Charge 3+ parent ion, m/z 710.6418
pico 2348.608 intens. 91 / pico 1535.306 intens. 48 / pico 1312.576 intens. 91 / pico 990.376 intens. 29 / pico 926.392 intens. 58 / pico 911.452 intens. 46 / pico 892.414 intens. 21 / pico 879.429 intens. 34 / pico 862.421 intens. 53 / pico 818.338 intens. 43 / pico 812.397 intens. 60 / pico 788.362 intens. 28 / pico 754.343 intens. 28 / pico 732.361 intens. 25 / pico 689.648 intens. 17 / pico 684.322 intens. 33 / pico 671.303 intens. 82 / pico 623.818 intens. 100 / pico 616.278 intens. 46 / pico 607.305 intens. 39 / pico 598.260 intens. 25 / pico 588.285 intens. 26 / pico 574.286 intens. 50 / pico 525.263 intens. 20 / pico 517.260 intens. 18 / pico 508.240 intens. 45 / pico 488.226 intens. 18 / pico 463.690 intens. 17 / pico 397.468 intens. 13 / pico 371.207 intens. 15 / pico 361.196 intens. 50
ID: YDISHPVVNDGDM(ox)YM(ox)WR (prob. 99%)
Mods: oxidation on M13 and oxidation on M15; Elemental formula: C93H132N24O30S2; Calculated monoisotopic mass: 2128.8983 Da; Error: +2.5 ppm; Share of listed intensity explained: 48%; Backbone bonds with an ion: 8 of 16; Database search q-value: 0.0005; Observed mass: 2128.904 Da; Residues the ladder does not order: Y1-H5, P6-V7, N9-D10, G11-D12, W16-R17
Peak annotations: 1312.576 (b12), 671.303 (y4), 812.397 (b7), 926.392 (y7-CH4SO), 361.196 (y2), 616.278 (b5), 911.452 (b8), 508.240 (y3), 818.338 (y5), 607.305 (y4-CH4SO), 990.376 (y7), 598.260 (b5-H2O)

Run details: The sample was taken from Arabidopsis thaliana. Sample conditions: strain: Col-0; time: 2.5 weeks growth; medium: soil, 16 hour photoperiod. Proteins were digested with trypsin. Instrument for these spectra: Q Exactive.